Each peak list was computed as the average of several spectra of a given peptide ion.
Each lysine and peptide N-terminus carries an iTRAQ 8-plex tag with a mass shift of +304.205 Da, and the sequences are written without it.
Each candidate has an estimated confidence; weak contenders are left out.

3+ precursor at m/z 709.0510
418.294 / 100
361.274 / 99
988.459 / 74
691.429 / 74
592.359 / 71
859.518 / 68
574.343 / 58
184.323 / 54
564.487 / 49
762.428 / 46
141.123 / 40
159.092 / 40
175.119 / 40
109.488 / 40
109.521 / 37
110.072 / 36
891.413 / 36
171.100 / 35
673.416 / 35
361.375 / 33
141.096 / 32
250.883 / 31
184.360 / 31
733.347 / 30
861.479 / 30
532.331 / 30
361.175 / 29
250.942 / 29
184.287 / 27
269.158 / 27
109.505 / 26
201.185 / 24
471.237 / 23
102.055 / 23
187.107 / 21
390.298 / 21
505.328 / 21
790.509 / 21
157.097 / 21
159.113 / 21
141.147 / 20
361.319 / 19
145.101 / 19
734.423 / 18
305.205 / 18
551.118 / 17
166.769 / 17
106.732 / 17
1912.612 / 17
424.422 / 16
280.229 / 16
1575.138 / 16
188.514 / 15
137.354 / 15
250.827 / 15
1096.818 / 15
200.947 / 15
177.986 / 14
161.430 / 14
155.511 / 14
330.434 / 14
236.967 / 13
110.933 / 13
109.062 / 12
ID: ISSVVSLFPSAGWWER
Estimated confidence: 0.99
Other candidates: -
Mods: only the fixed ones
Molecular formula: C93[13C]7H149N24[15N]O26
Calculated mass: 2124.1311 Da
Protein match: NADH dehydrogenase [ubiquinone] iron-sulfur protein 3 (NAD9, Q95748)
Species: Arabidopsis thaliana
Interpreted peaks: 175.119 (y1); 733.347 (y5); 891.413 (y7); 988.459 (y8); 418.294 (b1); 505.328 (b2); 592.359 (b3); 691.429 (b4); 790.509 (b5); 574.343 (b3-H2O); 673.416 (b4-H2O); 859.518 (b6-H2O); 390.298 (a1); 102.055 (immonium E); 159.092 (immonium W)

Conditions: Sample origin: Arabidopsis thaliana. The experiment used HCD for fragmentation.